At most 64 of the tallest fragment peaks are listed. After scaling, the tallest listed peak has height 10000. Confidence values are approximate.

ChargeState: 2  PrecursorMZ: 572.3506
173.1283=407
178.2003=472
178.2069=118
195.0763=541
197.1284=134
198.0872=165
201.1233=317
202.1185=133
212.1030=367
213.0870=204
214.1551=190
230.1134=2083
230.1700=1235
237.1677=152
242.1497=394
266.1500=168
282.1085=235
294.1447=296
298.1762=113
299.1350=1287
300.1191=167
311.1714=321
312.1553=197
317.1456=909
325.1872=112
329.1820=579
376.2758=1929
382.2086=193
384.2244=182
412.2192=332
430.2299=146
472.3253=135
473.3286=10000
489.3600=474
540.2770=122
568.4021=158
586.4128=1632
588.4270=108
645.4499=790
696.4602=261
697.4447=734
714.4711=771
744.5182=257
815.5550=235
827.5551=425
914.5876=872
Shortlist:
  TQSLQLPK[+229.1629]: 0.99
Chemical formula: C48[13C]4H91N12[15N]O15
Precursor mass error: +0.4 ppm
Bonds covered: 6 of 7
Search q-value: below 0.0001
From protein: Threonine synthase-like 2 (Thnsl2, Q80W22)
Protein positions: 347-354
Matched peaks: 376.2758 is y1 +K[+229.1629], 473.3286 is y2 +P, 586.4128 is y3 +L, 714.4711 is y4 +Q, 827.5551 is y5 +L, 914.5876 is y6 +S, 230.1134 is b2 +TQ, 317.1456 is b3 +S, 430.2299 is b4 +L, 568.4021 is y3-H2O, 696.4602 is y4-H2O, 697.4447 is y4-NH3, 212.1030 is b2-H2O, 213.0870 is b2-NH3, 299.1350 is b3-H2O, 300.1191 is b3-NH3, 412.2192 is b4-H2O, 540.2770 is b5-H2O, 202.1185 is a2, 173.1283 is int SL-CO, 201.1233 is int SL, 214.1551 is int LQ-CO, 242.1497 is int LQ, 311.1714 is int QSL-H2O, 329.1820 is int QSL, 230.1700 is whole tag

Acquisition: This sample is of Mus musculus origin. Study of how liver-specific loss of the biotin ligase Hlcs, which removes all biotin-dependent carboxylation, changes the liver proteome. Livers of 24 h fasted Hlcs floxed mice injected with eGFP (control) or iCre virus were pooled in one TMT 10-plex set and fractionated into 24 fractions. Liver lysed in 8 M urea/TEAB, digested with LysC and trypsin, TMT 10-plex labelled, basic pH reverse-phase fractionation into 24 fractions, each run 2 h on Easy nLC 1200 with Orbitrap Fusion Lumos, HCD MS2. The sample: run type: fraction series; material: liver; genotype: Hlcs floxed; time: 24 h fasted; tmt mix: eGFP-injected control and iCre-injected Hlcs liver knockout; fraction: 15. The peptides result from digestion with trypsin. Run on Orbitrap Fusion Lumos, fragmented with HCD.